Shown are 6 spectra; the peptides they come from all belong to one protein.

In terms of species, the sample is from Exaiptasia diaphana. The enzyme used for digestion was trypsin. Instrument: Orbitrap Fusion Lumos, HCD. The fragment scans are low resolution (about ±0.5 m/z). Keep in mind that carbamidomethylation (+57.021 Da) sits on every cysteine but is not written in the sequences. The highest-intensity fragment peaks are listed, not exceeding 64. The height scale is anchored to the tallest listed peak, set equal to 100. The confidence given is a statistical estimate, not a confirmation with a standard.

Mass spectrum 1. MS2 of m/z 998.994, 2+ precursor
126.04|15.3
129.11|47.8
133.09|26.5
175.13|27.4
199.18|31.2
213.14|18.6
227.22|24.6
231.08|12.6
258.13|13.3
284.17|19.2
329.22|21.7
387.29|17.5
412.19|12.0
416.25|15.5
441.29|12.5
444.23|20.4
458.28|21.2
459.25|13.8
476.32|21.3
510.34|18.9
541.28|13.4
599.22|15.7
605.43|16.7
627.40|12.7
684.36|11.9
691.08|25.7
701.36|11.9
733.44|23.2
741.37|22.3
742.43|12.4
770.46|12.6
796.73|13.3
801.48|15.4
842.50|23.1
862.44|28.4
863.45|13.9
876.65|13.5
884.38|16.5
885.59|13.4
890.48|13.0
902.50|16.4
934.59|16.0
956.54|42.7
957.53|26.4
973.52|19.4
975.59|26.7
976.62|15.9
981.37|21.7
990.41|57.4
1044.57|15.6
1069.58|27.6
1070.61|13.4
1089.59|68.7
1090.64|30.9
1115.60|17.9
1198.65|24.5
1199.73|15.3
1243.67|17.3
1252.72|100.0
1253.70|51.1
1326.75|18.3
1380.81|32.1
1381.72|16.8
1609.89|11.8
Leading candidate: ETLDSAKYNLEQETLSR
Reliability: near certain
Peak assignments: y1 at 175.13 | y4 at 476.32 | y5 at 605.43 | y6 at 733.44 | y7 at 862.44 | y8 at 975.59 | y9 at 1089.59 | y10 at 1252.72 | y11 at 1380.81 | y11²⁺ at 691.08 | y16²⁺ at 934.59 | b2 at 231.08 | y4-H2O at 458.28 | b2-H2O at 213.14 | b4-H2O at 441.29 | b6-H2O at 599.22 | b8-H2O at 890.48 | parent-H2O²⁺ at 990.41 | y7 M+1 at 863.45 | y8 M+1 at 976.62 | y9 M+1 at 1090.64 | y10 M+1 at 1253.70 | y11 M+1 at 1381.72

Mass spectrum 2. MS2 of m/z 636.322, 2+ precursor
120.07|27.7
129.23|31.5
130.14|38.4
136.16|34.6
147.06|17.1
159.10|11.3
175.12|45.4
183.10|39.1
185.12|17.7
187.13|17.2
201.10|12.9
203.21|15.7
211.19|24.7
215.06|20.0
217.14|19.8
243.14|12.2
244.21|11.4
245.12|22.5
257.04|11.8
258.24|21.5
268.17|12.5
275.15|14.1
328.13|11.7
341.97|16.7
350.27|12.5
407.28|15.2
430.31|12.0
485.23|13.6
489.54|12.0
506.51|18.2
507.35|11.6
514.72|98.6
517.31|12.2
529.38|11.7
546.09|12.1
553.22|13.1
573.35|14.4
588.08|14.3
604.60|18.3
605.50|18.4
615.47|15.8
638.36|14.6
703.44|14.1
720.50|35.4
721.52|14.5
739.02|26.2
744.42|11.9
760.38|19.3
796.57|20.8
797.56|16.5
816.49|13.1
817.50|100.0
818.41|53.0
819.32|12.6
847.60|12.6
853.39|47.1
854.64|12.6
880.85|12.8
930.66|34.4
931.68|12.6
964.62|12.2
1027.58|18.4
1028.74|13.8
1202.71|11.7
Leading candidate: DEPLGGWTIQR
Reliability: near certain
Peak assignments: y1 at 175.12 | y4 at 517.31 | y5 at 703.44 | y6 at 760.38 | y7 at 817.50 | y8 at 930.66 | y9 at 1027.58 | y9²⁺ at 514.72 | b2 at 245.12 | a2 at 217.14 | imm W at 159.10 | y7 M+1 at 818.41 | y8 M+1 at 931.68 | y9 M+1 at 1028.74

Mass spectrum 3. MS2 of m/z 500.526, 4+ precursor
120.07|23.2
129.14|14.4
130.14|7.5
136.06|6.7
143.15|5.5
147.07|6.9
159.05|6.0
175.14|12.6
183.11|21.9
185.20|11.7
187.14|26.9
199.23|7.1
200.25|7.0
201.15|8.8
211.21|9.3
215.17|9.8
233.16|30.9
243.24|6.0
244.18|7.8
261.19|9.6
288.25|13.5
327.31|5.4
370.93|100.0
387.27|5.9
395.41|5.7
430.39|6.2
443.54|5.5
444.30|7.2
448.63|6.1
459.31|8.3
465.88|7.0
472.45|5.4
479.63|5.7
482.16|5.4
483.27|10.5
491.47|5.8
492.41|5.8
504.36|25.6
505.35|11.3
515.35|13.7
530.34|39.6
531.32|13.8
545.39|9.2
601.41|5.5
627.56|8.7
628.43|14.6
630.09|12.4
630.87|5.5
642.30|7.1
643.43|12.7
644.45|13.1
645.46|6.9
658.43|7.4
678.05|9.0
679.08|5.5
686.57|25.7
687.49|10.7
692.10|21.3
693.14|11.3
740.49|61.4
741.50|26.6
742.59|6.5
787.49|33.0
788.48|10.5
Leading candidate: KADEAIIIRENEISELR
Reliability: near certain
Peak assignments: y1 at 175.14 | y2 at 288.25 | y4 at 504.36 | y10²⁺ at 630.09 | y11²⁺ at 686.57 | b4 at 444.30 | b5 at 515.35 | b6 at 628.43 | b11²⁺ at 627.56 | b12²⁺ at 692.10 | y4 M+1 at 505.35

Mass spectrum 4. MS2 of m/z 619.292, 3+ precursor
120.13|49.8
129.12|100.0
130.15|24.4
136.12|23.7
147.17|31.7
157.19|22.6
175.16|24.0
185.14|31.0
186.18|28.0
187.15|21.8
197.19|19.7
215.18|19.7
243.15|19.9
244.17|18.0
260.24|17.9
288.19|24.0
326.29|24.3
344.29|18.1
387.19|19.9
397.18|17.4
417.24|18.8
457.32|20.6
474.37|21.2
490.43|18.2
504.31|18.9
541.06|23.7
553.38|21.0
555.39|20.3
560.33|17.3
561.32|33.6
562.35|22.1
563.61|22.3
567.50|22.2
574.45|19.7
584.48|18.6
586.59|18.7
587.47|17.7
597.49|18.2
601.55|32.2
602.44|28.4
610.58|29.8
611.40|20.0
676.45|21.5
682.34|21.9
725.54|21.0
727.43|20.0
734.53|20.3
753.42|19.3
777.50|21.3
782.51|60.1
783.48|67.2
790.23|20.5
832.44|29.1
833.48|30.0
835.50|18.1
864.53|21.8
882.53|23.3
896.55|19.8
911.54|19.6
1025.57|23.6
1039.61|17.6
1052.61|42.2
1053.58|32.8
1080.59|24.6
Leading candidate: VCQQFITDSTDSGGRGK
Reliability: near certain
Peak assignments: y1 at 147.17 | y4 at 417.24 | y5 at 474.37 | y6 at 561.32 | y7 at 676.45 | y8 at 777.50 | y9 at 864.53 | y11 at 1080.59 | y11²⁺ at 541.06 | y12²⁺ at 597.49 | y16³⁺ at 586.59 | b2 at 260.24 | y1-H2O at 129.12 | y5-NH3 at 457.32 | y10²⁺ or y14³⁺ at 490.43 | imm F at 120.13

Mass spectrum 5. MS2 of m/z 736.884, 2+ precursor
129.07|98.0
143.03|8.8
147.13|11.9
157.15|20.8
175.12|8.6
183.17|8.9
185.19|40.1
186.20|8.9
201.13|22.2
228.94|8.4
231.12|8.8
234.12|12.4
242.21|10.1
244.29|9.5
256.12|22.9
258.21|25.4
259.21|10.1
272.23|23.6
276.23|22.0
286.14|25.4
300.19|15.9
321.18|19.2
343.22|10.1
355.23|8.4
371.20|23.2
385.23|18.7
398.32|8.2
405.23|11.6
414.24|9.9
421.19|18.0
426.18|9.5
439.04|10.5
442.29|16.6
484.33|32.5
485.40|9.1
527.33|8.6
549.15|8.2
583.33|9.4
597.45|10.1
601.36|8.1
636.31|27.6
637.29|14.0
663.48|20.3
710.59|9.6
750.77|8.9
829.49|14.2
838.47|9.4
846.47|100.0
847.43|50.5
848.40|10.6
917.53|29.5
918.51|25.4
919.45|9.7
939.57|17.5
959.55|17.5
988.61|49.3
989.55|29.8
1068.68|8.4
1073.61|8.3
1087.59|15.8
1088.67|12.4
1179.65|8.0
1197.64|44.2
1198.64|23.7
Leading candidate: FKEETQLLYSSK
Reliability: near certain
Peak assignments: y1 at 147.13 | y2 at 234.12 | y3 at 321.18 | y4 at 484.33 | y5 at 597.45 | y7 at 838.47 | y8 at 939.57 | y9 at 1068.68 | y10 at 1197.64 | y11²⁺ at 663.48 | b2 at 276.23 | b3 at 405.23 | y1-H2O at 129.07 | y10-H2O at 1179.65 | b2-H2O at 258.21 | y4 M+1 at 485.40 | y10 M+1 at 1198.64

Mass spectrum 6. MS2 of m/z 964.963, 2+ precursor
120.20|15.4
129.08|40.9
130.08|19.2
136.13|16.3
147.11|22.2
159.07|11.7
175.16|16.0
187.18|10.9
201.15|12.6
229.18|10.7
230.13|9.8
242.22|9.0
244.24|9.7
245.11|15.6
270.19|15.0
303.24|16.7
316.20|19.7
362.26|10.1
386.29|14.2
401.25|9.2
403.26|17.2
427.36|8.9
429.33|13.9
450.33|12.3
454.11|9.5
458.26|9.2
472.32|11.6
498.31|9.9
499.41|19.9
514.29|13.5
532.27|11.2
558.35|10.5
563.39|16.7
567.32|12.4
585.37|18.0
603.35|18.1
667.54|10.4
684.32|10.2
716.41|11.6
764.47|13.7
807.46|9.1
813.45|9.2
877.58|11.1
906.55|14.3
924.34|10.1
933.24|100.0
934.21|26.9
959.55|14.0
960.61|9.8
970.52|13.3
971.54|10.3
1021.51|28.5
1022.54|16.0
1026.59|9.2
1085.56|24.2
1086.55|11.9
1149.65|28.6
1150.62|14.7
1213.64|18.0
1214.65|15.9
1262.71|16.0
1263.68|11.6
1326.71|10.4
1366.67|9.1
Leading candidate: SSIDEALKDYEDLM(ox)GVK
Reliability: near certain
Peak assignments: y3 at 303.24 | y4 at 450.33 | y5 at 563.39 | y7 at 807.46 | y8 at 970.52 | y9 at 1085.56 | y10 at 1213.64 | y11 at 1326.71 | b2 at 175.16 | b4 at 403.26 | b5 at 532.27 | b6 at 603.35 | b7 at 716.41 | b9 at 959.55 | b12 at 1366.67 | y1-H2O at 129.08 | y2-NH3 at 229.18 | b3-H2O at 270.19 | b5-H2O at 514.29 | b6-H2O at 585.37 | a2 or y1 at 147.11 | imm Y at 136.13 | b9 M+1 at 960.61 | y8 M+1 at 971.54 | y9 M+1 at 1086.55 | y10 M+1 at 1214.65

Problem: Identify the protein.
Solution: Lamin (A0A913XHC1).

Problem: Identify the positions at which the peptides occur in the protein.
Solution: ETLDSAKYNLEQETLSR (180-196), FKEETQLLYSSK (268-279), KADEAIIIRENEISELR (342-358), SSIDEALKDYEDLMGVK (359-375), DEPLGGWTIQR (461-471), VCQQFITDSTDSGGRGK (546-562).

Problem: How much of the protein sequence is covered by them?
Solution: 16% of the protein: 91 of 574 residues.